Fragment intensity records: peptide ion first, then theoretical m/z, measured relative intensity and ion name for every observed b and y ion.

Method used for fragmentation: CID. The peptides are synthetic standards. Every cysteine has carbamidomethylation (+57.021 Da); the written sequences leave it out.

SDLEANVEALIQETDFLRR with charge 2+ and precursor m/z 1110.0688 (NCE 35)
591.3726 ... 16.0 = y4+
681.3804 ... 8.0 = y11++
706.3995 ... 1.0 = y5+
729.3414 ... 2.0 = b7+
745.9017 ... 1.0 = y12++
795.4359 ... 2.0 = y13++
807.4471 ... 4.0 = y6+
852.4574 ... 2.0 = y14++
887.9760 ... 19.0 = y15++
929.4211 ... 2.0 = b9+
936.4897 ... 1.0 = y7+
952.4973 ... 1.0 = y16++
1009.0393 ... 100.0 = y17++
1042.5051 ... 4.0 = b10+
1064.5483 ... 2.0 = y8+
1066.5527 ... 1.0 = y18++
1155.5892 ... 3.0 = b11+
1177.6324 ... 2.0 = y9+
1283.6478 ... 1.0 = b12+
1290.7164 ... 1.0 = y10+
1361.7535 ... 4.0 = y11+
1412.6903 ... 2.0 = b13+
1628.7650 ... 3.0 = b15+

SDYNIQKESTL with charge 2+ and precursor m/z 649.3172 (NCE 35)
233.1496 ... 15.4 = y2+
320.1816 ... 5.1 = y3+
366.1296 ... 5.1 = b3+
449.2242 ... 7.7 = y4+
480.1725 ... 15.4 = b4+
489.7300 ... 10.3 = b8++
533.2460 ... 7.7 = b9++
548.2877 ... 43.6 = y9++
577.3192 ... 64.1 = y5+
583.7698 ... 41.0 = b10++
593.2566 ... 71.8 = b5+
705.3777 ... 100.0 = y6+
721.3151 ... 28.2 = b6+
818.4618 ... 28.2 = y7+
849.4101 ... 12.8 = b7+
932.5048 ... 17.9 = y8+
978.4527 ... 38.5 = b8+
1065.4847 ... 51.3 = b9+
1095.5681 ... 2.6 = y9+
1166.5323 ... 10.3 = b10+

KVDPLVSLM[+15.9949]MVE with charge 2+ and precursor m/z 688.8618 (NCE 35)
247.1288 ... 2.0 = y2+
343.1976 ... 6.0 = b3+
378.1693 ... 4.0 = y3+
440.2504 ... 1.0 = b4+
500.2808 ... 2.0 = b9++
525.2047 ... 8.0 = y4+
553.3344 ... 13.0 = b5+
565.8010 ... 26.0 = b10++
615.3353 ... 100.0 = b11++
638.2888 ... 7.0 = y5+
652.4028 ... 88.0 = b6+
725.3208 ... 40.0 = y6+
739.4349 ... 10.0 = b7+
824.3892 ... 8.0 = y7+
852.5189 ... 6.0 = b8+
999.5543 ... 7.0 = b9+
1034.5261 ... 10.0 = y9+
1130.5948 ... 13.0 = b10+
1149.5530 ... 2.0 = y10+
1229.6632 ... 7.0 = b11+

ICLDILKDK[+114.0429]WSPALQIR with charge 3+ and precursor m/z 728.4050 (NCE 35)
274.1220 ... 23.4 = b2+
288.2030 ... 3.1 = y2+
300.6950 ... 6.2 = y5++
349.2214 ... 15.6 = y6++
387.2061 ... 10.9 = b3+
392.7374 ... 3.1 = y7++
416.2616 ... 3.1 = y3+
428.7517 ... 1.6 = b7++
485.7771 ... 7.8 = y8++
502.2330 ... 17.2 = b4+
529.3456 ... 9.4 = y4+
600.3828 ... 12.5 = y5+
606.8460 ... 3.1 = y9++
607.3341 ... 45.3 = b9++
615.3171 ... 28.1 = b5+
664.3595 ... 29.7 = y10++
697.4355 ... 100.0 = y6+
700.3738 ... 89.0 = b10++
728.4011 ... 1.6 = b6+
743.8898 ... 18.7 = b11++
784.4676 ... 79.6 = y7+
792.4161 ... 4.7 = b12++
827.9347 ... 6.2 = b13++
841.4910 ... 29.7 = y13++
856.4961 ... 6.2 = b7+
884.4767 ... 6.2 = b14++
899.0045 ... 53.1 = y14++
948.5060 ... 6.2 = b15++
955.5466 ... 96.9 = y15++
970.5469 ... 46.9 = y8+
971.5230 ... 28.1 = b8+
1005.0480 ... 6.2 = b16++
1035.5619 ... 43.7 = y16++
1213.6609 ... 14.1 = b9+
1327.7117 ... 3.1 = y10+
1486.7722 ... 4.7 = b11+

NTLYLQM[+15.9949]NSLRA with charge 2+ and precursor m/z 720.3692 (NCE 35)
216.0979 ... 5.0 = b2+
246.1561 ... 15.0 = y2+
329.1819 ... 19.0 = b3+
359.2401 ... 5.0 = y3+
446.2722 ... 10.0 = y4+
474.7502 ... 4.0 = y8++
492.2453 ... 16.0 = b4+
556.2819 ... 5.0 = y9++
560.3151 ... 15.0 = y5+
605.3293 ... 12.0 = b5+
612.8239 ... 22.0 = y10++
663.3477 ... 4.0 = y11++
675.8453 ... 100.0 = b11++
707.3505 ... 18.0 = y6+
733.3879 ... 2.0 = b6+
835.4091 ... 41.0 = y7+
880.4233 ... 7.0 = b7+
948.4931 ... 38.0 = y8+
994.4662 ... 6.0 = b8+
1081.4983 ... 4.0 = b9+
1111.5564 ... 46.0 = y9+
1194.5823 ... 10.0 = b10+
1224.6405 ... 6.0 = y10+

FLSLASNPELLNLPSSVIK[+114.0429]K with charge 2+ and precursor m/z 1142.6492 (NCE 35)
348.1918 ... 1.0 = b3+
389.2507 ... 7.0 = y2+
461.2758 ... 1.0 = b4+
502.3347 ... 9.0 = y3+
532.3130 ... 3.0 = b5+
601.4032 ... 7.0 = y4+
619.3450 ... 4.0 = b6+
663.4112 ... 1.0 = y11++
688.4352 ... 6.0 = y5+
733.3879 ... 7.0 = b7+
775.4672 ... 3.0 = y6+
776.4589 ... 5.0 = y13++
830.4407 ... 1.0 = b8+
833.4803 ... 2.0 = y14++
872.5200 ... 96.0 = y7+
876.9963 ... 4.0 = y15++
912.5149 ... 8.0 = y16++
959.4833 ... 3.0 = b9+
969.0569 ... 5.0 = y17++
985.6041 ... 29.0 = y8+
1012.5729 ... 11.0 = y18++
1069.5964 ... 5.0 = b19++
1072.5674 ... 6.0 = b10+
1099.6470 ... 52.0 = y9+
1185.6514 ... 5.0 = b11+
1212.7311 ... 35.0 = y10+
1299.6943 ... 5.0 = b12+
1325.8151 ... 14.0 = y11+
1412.7784 ... 21.0 = b13+
1454.8577 ... 5.0 = y12+
1551.9105 ... 100.0 = y13+
1665.9534 ... 12.0 = y14+
1752.9855 ... 14.0 = y15+
1782.9636 ... 2.0 = b17+
1824.0226 ... 6.0 = y16+
1896.0477 ... 3.0 = b18+

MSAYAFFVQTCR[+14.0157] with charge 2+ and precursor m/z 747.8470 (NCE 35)
219.0798 ... 2.0 = b2+
290.1169 ... 6.0 = b3+
349.1653 ... 17.0 = y2+
412.7078 ... 3.0 = y6++
450.2129 ... 26.0 = y3+
453.1802 ... 7.0 = b4+
486.2420 ... 7.0 = y7++
521.7606 ... 22.0 = y8++
524.2173 ... 22.0 = b5+
578.2715 ... 73.0 = y4+
603.2922 ... 40.0 = y9++
638.8108 ... 19.0 = y10++
671.2858 ... 33.0 = b6+
677.3399 ... 58.0 = y5+
682.3268 ... 17.0 = y11++
818.3542 ... 27.0 = b7+
824.4083 ... 100.0 = y6+
917.4226 ... 33.0 = b8+
971.4767 ... 78.0 = y7+
1042.5139 ... 44.0 = y8+
1045.4812 ... 22.0 = b9+
1146.5288 ... 11.0 = b10+
1205.5771 ... 11.0 = y9+
1276.6143 ... 3.0 = y10+
1306.5594 ... 7.0 = b11+